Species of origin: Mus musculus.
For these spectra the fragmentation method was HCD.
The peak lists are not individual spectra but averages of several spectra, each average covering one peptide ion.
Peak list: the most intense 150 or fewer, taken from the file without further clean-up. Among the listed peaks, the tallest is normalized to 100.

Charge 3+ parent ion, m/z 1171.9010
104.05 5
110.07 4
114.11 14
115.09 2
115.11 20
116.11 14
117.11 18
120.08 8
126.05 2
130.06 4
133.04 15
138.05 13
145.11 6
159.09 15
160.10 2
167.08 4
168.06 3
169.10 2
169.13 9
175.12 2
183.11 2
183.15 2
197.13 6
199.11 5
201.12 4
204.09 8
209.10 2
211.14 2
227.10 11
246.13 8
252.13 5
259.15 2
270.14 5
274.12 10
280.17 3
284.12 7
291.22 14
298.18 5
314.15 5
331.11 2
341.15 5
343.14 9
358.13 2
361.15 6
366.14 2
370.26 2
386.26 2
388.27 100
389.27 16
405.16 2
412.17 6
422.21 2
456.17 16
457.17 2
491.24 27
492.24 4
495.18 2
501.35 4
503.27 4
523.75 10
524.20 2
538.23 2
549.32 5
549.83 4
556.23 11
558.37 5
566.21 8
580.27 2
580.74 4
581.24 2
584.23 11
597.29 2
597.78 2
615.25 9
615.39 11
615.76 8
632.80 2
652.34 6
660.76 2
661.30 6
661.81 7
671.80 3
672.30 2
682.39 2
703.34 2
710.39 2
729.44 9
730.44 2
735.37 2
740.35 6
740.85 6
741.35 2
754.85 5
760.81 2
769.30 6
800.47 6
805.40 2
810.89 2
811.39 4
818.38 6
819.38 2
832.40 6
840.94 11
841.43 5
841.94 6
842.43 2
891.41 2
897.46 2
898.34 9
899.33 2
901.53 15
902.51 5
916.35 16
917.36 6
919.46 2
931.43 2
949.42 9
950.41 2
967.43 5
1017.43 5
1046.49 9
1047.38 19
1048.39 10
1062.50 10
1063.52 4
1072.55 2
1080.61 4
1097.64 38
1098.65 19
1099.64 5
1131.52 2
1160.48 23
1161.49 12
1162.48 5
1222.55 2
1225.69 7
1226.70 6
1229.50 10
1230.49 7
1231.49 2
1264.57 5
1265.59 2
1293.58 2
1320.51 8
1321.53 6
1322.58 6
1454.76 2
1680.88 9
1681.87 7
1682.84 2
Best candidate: (+144.10)-NYS(+79.97)PTEMIC(+57.02)ISSLLPEGGDGAPVTANGGLPK(+144.10), probability 0.99
PTMs: an iTRAQ 4-plex tag on the N-terminus, phosphorylation on S3, carbamidomethylation on C9 and an iTRAQ 4-plex tag on K31; Chemical formula: C143[13C]6H242N37[15N]2O52PS2; Matched intensity: 66%; From protein: P-selectin glycoprotein ligand 1 (Selplg, Q62170); Order not shown by the fragments: S3-E6, M7-I8, I10-L14, P15-E16, G17-D19, G20-A21, P22-V23
Annotated peaks: 291.22 (y1), 388.27 (y2), 501.35 (y3), 558.37 (y4), 615.39 (y5), 729.44 (y6), 800.47 (y7), 901.53 (y8), 1097.64 (y10), 549.32 (y10++), 1225.69 (y12), 1454.76 (y15), 1680.88 (y17), 840.94 (y17++), 259.15 (b1), 422.21 (b2), 916.35 (b6), 1160.48 (b8), 1320.51 (b9), 370.26 (y2-H2O), 1080.61 (y10-NH3), 491.24 (b3-H3PO4), 769.30 (b5-H2O), 818.38 (b6-H3PO4), 898.34 (b6-H2O), 899.33 (b6-NH3), 949.42 (b7-H3PO4), 1062.50 (b8-H3PO4), 1222.55 (b9-H3PO4), 169.10 (internal AP), 169.13 (internal PV-CO), 183.11 (internal IS-H2O), 183.15 (internal LP-CO), 197.13 (internal PV), 199.11 (internal PT), 201.12 (internal IS), 211.14 (internal LP), 227.10 (internal PE), 246.13 (internal IC(+57.02)-CO), 274.12 (internal IC(+57.02)), 280.17 (internal PVT-H2O), 284.12 (internal PEG), 298.18 (internal PVT), 341.15 (internal PEGG), 343.14 (internal C(+57.02)IS-H2O), 361.15 (internal C(+57.02)IS), 405.16 (internal MIC(+57.02)), 456.17 (internal PEGGD), 104.05 (imm(M)), 133.04 (imm(C(cam))), 145.11 (intact tag), 114.11 (reporter ion), 115.11 (reporter ion), 116.11 (reporter ion), 117.11 (reporter ion), 389.27 (y2 iso1), 457.17 (internal PEGGD iso1), 492.24 (b3-H3PO4 iso1), 549.83 (y10++ iso1), 730.44 (y6 iso1), 819.38 (b6-H3PO4 iso1), 841.43 (y17++ iso1), 841.94 (y17++ iso2), 842.43 (y17++ iso3), 917.36 (b6 iso1), 950.41 (b7-H3PO4 iso1), 1063.52 (b8-H3PO4 iso1), 1098.65 (y10 iso1), 1099.64 (y10 iso2), 1161.49 (b8 iso1), 1162.48 (b8 iso2), 1226.70 (y12 iso1), 1321.53 (b9 iso1), 1681.87 (y17 iso1)